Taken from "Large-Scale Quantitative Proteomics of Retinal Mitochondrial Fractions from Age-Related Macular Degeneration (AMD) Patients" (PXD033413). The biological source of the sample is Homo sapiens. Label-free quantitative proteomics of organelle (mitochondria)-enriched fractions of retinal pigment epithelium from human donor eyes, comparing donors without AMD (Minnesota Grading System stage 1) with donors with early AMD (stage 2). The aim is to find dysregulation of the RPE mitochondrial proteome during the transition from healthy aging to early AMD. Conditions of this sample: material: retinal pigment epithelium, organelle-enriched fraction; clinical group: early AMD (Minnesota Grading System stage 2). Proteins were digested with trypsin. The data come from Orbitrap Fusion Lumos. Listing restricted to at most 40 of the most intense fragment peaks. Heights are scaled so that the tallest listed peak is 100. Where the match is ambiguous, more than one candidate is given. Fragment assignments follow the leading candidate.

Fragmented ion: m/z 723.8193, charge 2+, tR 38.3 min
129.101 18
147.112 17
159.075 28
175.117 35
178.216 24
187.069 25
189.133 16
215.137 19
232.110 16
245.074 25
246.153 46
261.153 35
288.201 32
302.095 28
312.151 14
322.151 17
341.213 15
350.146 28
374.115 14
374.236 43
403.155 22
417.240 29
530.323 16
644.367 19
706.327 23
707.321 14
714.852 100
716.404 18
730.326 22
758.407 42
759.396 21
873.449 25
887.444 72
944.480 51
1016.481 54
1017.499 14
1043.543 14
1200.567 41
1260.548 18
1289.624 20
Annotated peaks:
y1: 189.133
y2: 288.201
y3: 417.240
y4: 530.323
y5: 644.367
y6: 758.407
y7: 887.444
y8: 1016.481
y10: 1260.548
b2: 187.069
b3: 302.095
a2: 159.075
int EDE: 374.115
Assignment: GEDEEENNLEVR[+14.0157]
How sure: 0.65
Other possibilities: GEDEEENNLE[+14.0157]VR [0.20]
The doubt is over which residue is modified.
Protein match: Dolichyl-diphosphooligosaccharide--protein glycosyltransferase subunit 1 (RPN1, P04843)
Organism: Homo sapiens
Precursor neutral mass: 1445.624 Da